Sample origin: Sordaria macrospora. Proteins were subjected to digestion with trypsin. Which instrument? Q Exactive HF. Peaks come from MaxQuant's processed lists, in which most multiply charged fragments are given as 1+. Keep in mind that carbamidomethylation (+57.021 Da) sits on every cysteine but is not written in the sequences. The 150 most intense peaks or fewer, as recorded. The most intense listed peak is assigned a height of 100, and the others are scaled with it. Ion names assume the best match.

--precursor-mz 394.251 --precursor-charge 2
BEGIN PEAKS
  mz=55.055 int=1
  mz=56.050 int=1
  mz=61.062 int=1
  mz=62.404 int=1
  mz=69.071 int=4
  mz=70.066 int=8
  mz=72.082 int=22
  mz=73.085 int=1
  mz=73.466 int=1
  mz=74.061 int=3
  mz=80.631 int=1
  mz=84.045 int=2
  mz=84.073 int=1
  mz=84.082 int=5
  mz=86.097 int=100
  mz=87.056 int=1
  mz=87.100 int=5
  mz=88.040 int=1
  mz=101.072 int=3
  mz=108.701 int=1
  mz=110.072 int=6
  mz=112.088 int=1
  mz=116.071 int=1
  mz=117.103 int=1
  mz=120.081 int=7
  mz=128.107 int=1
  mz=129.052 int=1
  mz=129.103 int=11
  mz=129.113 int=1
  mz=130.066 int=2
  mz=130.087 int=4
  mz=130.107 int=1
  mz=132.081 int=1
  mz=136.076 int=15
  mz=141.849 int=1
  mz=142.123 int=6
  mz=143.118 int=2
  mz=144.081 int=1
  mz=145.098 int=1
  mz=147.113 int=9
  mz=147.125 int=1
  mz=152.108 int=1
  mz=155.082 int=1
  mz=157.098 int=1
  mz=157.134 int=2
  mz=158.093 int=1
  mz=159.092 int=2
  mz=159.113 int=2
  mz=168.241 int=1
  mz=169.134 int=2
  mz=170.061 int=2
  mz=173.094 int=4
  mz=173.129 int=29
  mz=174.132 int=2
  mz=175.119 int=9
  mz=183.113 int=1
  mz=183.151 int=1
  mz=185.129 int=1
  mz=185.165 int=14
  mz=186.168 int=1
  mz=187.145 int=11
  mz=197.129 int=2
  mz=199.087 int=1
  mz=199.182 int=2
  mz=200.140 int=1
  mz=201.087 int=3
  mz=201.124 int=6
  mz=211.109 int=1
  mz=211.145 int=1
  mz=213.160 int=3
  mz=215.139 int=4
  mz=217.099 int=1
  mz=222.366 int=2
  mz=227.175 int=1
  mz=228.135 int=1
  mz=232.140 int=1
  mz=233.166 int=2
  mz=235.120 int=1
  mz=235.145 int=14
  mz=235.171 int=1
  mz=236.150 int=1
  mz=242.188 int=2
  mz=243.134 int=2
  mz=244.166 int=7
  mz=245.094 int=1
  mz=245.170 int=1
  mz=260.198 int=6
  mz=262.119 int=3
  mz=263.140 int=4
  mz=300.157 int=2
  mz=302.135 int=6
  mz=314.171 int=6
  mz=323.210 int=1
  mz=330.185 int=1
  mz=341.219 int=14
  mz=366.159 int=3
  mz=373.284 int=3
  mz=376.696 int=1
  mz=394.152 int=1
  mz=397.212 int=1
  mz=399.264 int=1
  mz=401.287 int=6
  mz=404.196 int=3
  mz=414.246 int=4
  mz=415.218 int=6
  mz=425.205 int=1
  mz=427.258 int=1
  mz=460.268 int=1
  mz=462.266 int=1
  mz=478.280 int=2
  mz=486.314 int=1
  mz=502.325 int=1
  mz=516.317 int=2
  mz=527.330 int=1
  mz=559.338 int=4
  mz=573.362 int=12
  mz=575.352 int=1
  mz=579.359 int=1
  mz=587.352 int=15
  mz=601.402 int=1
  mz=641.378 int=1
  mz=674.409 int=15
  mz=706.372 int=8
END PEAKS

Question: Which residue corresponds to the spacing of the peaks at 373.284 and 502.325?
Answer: Gap of 129.041 observed, consistent with residue mass 129.043 for glutamate (E).

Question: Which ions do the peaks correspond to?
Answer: 74.061 (Imm-T), 84.045 (Imm-E-H2O), 84.082 (Imm-K-NH3), 86.097 (Imm-L/I), 87.100 (Imm-L/I isotope), 129.103 (y1-H2O), 130.087 (y1-NH3), 147.113 (y1), 187.145 (a2), 197.129 (b2-H2O), 215.139 (b2), 242.188 (y2-H2O), 260.198 (y2), 302.135 (int. TAE), 314.171 (int. AEL), 373.284 (y3), 397.212 (b4-H2O), 415.218 (b4), 427.258 (int. AELL), 502.325 (y4), 573.362 (y5), 674.409 (y6)

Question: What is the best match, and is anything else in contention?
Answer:
* ITAELLK | 0.98